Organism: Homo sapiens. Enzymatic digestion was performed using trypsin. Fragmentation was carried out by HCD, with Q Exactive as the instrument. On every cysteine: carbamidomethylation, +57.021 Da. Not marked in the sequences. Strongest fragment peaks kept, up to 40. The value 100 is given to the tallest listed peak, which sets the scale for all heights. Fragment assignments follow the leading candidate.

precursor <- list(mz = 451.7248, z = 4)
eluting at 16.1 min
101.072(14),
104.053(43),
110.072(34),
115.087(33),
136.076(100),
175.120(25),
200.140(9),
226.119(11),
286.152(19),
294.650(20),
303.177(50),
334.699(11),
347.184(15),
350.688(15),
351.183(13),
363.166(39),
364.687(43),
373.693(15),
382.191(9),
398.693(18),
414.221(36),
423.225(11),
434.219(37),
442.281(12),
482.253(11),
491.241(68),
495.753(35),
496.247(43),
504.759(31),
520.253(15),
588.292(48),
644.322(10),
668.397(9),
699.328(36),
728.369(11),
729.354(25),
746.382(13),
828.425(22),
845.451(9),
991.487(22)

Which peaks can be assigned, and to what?
y1 175.120; y2 303.177; y3 434.219; y4 491.241; y5 588.292; y5(2+) 294.650; b6 729.354; b7 828.425; b8 991.487; b8(2+) 496.247; y2-17 286.152; y6-17 699.328; y7-17(2+) 398.693; internal PQ 226.119; internal HPF 382.191; internal PFHVY 644.322; immonium Q 101.072; immonium M 104.053; immonium H 110.072; immonium Y 136.076

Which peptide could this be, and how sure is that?
[-17.0265]-QVHPFHVYPQPGMQR (very strong, 99%)

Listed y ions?
y1, y2, y3, y4 and y5.

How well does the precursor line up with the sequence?
The error is +1.4 ppm, given a calculated m/z of 451.7241.

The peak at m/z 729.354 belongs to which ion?
That peak, m/z 729.354, is b6: the first 6 residues (QVHPFH), charge 1+.